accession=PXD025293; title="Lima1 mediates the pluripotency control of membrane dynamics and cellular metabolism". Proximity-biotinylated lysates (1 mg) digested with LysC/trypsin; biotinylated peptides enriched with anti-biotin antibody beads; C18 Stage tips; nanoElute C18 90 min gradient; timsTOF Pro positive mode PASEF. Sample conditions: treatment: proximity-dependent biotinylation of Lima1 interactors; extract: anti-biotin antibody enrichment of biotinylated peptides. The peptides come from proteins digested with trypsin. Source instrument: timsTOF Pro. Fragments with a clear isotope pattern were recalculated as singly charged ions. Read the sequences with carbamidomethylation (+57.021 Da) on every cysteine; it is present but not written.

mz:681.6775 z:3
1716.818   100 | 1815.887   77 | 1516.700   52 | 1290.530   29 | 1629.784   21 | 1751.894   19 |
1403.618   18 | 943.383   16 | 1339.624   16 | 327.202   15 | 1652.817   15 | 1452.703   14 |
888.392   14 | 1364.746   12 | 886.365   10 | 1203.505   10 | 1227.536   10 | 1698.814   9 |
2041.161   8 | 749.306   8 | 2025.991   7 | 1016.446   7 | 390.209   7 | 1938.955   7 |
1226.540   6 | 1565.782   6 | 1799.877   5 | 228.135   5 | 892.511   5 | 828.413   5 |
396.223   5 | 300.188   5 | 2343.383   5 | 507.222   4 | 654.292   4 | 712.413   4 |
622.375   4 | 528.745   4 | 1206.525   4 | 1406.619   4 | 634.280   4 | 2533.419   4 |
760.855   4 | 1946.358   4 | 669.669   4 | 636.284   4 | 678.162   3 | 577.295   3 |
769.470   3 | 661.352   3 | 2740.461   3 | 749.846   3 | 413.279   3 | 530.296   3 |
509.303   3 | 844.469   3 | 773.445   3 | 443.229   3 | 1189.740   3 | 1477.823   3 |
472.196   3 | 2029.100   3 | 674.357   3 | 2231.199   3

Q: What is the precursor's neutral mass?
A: It comes to 2042.011 Da, via (m/z − 1.00728) × 3.

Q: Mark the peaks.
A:
mz,ion
390.209,y3
634.280,y5
749.306,y6
886.365,y7
943.383,y8
472.196,y8^2
528.745,y9^2
1203.505,y10
1290.530,y11
1403.618,y12
1516.700,y13
1629.784,y14
1716.818,y15
1815.887,y16
228.135,b2
327.202,b3
1226.540,y11-CH4SO
1339.624,y12-CH4SO
1452.703,y13-CH4SO
749.846,y13-H2O^2
1565.782,y14-CH4SO
1652.817,y15-CH4SO
1698.814,y15-H2O
1751.894,y16-CH4SO
396.223,b4-H2O
509.303,b5-H2O

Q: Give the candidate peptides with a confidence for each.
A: NLVSLLLSM(+15.99)LGHDEDNTR (near certain)

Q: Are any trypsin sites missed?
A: Zero.